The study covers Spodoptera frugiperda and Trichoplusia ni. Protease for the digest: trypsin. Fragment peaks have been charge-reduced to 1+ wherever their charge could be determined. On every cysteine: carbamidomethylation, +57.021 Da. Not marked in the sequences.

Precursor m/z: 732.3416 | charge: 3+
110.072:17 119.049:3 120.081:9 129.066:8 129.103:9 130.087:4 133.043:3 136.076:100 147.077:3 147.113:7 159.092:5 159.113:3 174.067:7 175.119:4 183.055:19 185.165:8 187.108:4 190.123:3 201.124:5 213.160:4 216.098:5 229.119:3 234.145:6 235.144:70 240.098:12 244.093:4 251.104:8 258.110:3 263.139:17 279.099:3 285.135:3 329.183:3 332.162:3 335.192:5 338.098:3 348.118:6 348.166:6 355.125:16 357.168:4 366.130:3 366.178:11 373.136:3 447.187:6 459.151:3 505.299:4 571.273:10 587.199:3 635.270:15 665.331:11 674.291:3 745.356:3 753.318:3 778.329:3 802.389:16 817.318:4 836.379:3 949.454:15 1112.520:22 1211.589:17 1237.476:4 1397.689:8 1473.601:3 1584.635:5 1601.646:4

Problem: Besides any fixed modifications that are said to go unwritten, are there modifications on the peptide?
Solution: No.

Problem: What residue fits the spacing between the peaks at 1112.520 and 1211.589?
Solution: Measured gap 99.069 versus residue mass 99.068: a match to valine (V).

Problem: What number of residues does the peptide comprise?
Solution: Number of residues: 18.

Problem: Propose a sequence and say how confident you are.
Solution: YVEQDYSVVYFHCGLTSK (99%)

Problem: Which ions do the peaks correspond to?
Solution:
- 136.076: Imm-Y
- 235.144: a2
- 1112.520: y9
- 263.139: b2
- 110.072: Imm-H
- 1211.589: y10
- 355.125: internal EQD-H2O
- 802.389: y7
- 949.454: y8
- 635.270: b5
- 240.098: internal EQ-H2O
- 665.331: y6
- 120.081: Imm-F
- 129.103: y1-H2O
- 251.104: internal YS
- 1397.689: y12
- 147.113: y1
- 234.145: y2
- 348.118: internal DYS-H2O
- 201.124: internal VE-CO
- 335.192: y3
- 216.098: internal QD-CO
- 244.093: internal QD
- 505.299: y5
- 130.087: y1-NH3
- 187.108: internal SV
- 258.110: internal EQ
- 279.099: internal DY
- 373.136: internal EQD
- 229.119: internal VE
- 366.130: internal DYS
- 133.043: Imm-C(cam)
- 159.113: internal SV-CO
- 285.135: internal FH

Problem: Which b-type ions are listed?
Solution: b2 and b5.

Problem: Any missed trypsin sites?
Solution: None present.